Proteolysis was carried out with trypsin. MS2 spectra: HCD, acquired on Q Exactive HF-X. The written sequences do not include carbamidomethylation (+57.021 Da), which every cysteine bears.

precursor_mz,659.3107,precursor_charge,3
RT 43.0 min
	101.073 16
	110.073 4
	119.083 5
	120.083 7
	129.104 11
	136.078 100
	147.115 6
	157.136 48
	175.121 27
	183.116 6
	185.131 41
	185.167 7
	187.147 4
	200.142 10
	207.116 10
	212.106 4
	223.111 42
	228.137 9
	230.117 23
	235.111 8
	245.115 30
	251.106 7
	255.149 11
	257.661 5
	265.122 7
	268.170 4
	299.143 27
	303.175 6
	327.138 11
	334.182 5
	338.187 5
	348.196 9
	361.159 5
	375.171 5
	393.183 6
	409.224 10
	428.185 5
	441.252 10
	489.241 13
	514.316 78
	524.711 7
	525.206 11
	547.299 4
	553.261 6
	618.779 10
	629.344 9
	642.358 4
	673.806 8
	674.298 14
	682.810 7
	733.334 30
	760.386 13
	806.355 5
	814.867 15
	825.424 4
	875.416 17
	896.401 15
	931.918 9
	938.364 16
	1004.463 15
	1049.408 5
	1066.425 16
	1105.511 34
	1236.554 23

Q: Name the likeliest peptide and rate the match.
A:
1) IAYYTQMTEDMDPNKR [0.99]

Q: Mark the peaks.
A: 101.073 -> Imm-Q, 136.078 -> Imm-Y, 157.136 -> a(2), 175.121 -> y(1), 185.131 -> b(2), 207.116 -> internal-AY-CO, 212.106 -> internal-PN, 230.117 -> internal-TQ, 235.111 -> internal-AY, 257.661 -> y(4)^2, 265.122 -> internal-YT, 299.143 -> internal-YY-CO, 327.138 -> internal-YY, 348.196 -> b(3), 361.159 -> internal-TQM, 375.171 -> internal-YTQ-H2O, 393.183 -> internal-YTQ, 428.185 -> internal-YYT, 514.316 -> y(4), 553.261 -> y(9)^2, 618.779 -> y(10)^2, 629.344 -> y(5), 673.806 -> y(11)-H2O^2, 674.298 -> y(11)-NH3^2, 682.810 -> y(11)^2, 733.334 -> y(12)^2, 760.386 -> y(6), 806.355 -> y(13)-NH3^2, 814.867 -> y(13)^2, 875.416 -> y(7), 896.401 -> y(14)^2, 931.918 -> y(15)^2, 1004.463 -> y(8), 1105.511 -> y(9), 1236.554 -> y(10)

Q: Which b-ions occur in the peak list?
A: b2 and b3.

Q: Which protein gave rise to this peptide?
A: ABC-F family ATP-binding cassette domain-containing protein (MX635_11485, A0AAW8RDE1, Carnobacterium divergens), residues 384 to 399; number of other genes with the same peptide: 1.

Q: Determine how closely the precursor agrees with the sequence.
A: The m/z calculates to 659.3011, so the error is +14.5 ppm.

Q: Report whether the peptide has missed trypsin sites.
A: Yes, 1; the enzyme did not cut after K15.